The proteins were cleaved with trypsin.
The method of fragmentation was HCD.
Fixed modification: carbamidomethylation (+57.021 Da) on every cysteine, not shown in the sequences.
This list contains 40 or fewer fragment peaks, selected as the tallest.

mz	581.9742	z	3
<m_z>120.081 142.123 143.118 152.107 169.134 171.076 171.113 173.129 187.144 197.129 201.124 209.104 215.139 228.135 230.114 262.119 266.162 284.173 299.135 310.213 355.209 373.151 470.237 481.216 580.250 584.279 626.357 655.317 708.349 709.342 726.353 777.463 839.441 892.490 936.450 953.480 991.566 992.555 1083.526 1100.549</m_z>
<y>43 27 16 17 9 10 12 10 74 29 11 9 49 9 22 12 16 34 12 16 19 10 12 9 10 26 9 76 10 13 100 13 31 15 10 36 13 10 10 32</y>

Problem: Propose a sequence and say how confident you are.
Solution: LTLSTQFNLAANDAHK, confident

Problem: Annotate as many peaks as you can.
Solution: {"imm. F": 120.081, "LS-28 internal": 173.129, "a2": 187.144, "b2-18": 197.129, "LS internal": 201.124, "AH internal": 209.104, "b2": 215.139, "NL internal": 228.135, "TQ internal": 230.114, "FN internal": 262.119, "y2-18": 266.162, "y2": 284.173, "b3-18": 310.213, "y3": 355.209, "y4": 470.237, "y5": 584.279, "b6-18": 626.357, "y6": 655.317, "y7-18": 708.349, "y7": 726.353, "y8": 839.441, "y9-17": 936.450, "y9": 953.480, "y10-17": 1083.526, "y10": 1100.549}

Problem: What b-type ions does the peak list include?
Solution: b2.

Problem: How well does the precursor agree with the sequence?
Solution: Against the calculated m/z of 581.9723, the error is +3.2 ppm.

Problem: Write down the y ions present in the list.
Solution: y2, y3, y4, y5, y6, y7, y8, y9 and y10.

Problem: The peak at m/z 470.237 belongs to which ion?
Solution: Peak at m/z 470.237, assigned y4: the last 4 residues (DAHK), charge 1+.